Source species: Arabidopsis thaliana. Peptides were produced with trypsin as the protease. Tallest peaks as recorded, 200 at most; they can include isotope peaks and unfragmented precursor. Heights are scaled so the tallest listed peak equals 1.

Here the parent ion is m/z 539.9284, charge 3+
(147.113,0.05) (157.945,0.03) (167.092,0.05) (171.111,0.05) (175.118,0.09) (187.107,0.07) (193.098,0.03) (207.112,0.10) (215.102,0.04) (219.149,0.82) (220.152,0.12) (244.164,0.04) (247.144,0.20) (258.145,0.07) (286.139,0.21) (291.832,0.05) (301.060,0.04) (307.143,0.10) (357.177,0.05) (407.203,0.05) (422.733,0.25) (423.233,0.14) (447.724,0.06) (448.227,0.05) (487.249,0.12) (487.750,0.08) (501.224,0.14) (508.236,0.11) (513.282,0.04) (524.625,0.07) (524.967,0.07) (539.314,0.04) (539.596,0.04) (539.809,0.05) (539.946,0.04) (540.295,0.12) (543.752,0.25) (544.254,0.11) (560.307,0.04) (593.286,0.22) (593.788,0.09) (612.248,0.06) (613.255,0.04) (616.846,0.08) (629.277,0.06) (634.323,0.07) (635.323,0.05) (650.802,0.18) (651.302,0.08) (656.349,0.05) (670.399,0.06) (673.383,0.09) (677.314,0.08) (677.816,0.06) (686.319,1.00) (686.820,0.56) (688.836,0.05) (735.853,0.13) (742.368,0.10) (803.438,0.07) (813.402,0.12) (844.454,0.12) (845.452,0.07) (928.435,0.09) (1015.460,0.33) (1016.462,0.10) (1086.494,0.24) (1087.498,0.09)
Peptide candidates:
1. FVADVASDALQH(cam)C(cam)K | 90%
Modifications: carbamidomethylation on H12 and carbamidomethylation on C13; Molecular formula: C69H108N20O23S; Monoisotopic mass: 1616.7617 Da; Error: +1.0 ppm; Intensity explained: 72%; Bond coverage: 13 of 13; Order taken from the database: none
Identified fragments: y1+ (147.113), internal VA (171.111), internal DV-CO (187.107), internal DV (215.102), a2+ (219.149), a2+ iso1 (220.152), b2+ (247.144), internal VAS (258.145), internal VAD (286.139), y2+ (307.143), internal ADVA (357.177), y6++ (407.203), y3+ (501.224), y8++ (508.236), y9++ (543.752), y9++ iso1 (544.254), y10++ (593.286), y10++ iso1 (593.788), y4-NH3+ (612.248), y4-NH3+ iso1 (613.255), y4+ (629.277), y11++ (650.802), y11++ iso1 (651.302), y12-H2O++ (677.314), y12-H2O++ iso1 (677.816), y12++ (686.319), y12++ iso1 (686.820), y13++ (735.853), y5+ (742.368), y6+ (813.402), y7+ (928.435), y8+ (1015.460), y8+ iso1 (1016.462), y9+ (1086.494), y9+ iso1 (1087.498)